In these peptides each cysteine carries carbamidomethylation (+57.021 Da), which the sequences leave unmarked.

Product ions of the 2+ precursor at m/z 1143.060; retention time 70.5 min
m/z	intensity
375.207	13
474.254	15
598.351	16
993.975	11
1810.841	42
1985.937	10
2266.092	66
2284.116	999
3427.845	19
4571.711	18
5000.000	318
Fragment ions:
- 1985.937: y18+
- 598.351: b6+
Possible identities:
- SLVANLGAANCFTIDHLDEPK [weak, 60%]
Measured neutral mass: 2284.105 Da

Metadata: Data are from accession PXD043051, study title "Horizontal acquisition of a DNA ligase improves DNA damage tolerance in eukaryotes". Species sampled: Adineta vaga. Sample details: material: whole animal soluble protein extract. The proteins had been digested by trypsin. What were the spectra measured on? timsTOF Pro.